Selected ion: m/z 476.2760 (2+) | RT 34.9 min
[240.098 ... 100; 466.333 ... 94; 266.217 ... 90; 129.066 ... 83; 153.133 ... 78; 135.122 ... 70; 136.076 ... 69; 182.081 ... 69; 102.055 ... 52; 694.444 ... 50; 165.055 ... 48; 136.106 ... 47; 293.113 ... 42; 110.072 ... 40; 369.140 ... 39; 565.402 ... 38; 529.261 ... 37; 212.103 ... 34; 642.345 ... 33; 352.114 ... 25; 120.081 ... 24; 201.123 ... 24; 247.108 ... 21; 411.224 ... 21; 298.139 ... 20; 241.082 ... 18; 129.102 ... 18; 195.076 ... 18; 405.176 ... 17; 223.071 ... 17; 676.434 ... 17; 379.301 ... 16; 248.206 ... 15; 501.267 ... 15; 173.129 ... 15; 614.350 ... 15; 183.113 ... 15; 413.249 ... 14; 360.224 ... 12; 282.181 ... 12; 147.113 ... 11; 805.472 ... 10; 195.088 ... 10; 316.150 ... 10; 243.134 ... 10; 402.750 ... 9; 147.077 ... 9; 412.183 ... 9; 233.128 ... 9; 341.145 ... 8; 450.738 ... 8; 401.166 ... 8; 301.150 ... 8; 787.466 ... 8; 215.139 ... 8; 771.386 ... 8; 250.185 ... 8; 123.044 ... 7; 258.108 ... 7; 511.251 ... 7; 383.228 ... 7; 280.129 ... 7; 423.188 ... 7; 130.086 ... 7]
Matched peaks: y(1) +K[Label:13C(6)] = 153.133; y(2) +L = 266.217; y(3) +I = 379.301; y(4) +S = 466.333; y(5) +V = 565.402; y(6) +E = 694.444; b(2) +EQ = 258.108; y(1)-H2O = 135.122; y(1)-NH3 = 136.106; y(2)-H2O = 248.206; y(6)-H2O = 676.434; y(7)-NH3 = 805.472; y(7)-H2O++ = 402.750; b(2)-H2O = 240.098; b(2)-NH3 = 241.082; b(3)-H2O = 369.140; a(1) = 102.055; internal EVS-H2O = 298.139; internal EVS = 316.150
Possible peptides: {"EQEVSILK[Label:13C(6)]": 0.99}
Mods: a heavy SILAC label on K8
Theoretical neutral mass: 950.5380 Da
Share of listed intensity explained: 46%
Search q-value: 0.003
Protein: Myosin-9 (Myh9, Q8VDD5)
Location: 1166-1173
Taxon: Mus musculus
Precursor neutral mass: 950.537 Da

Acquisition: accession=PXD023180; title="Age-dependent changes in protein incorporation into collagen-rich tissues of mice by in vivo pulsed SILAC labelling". The specimen is from Mus musculus. Sample details: treatment: pulsed SILAC heavy lysine diet. The proteins were cleaved with trypsin. Fragmentation mode: HCD.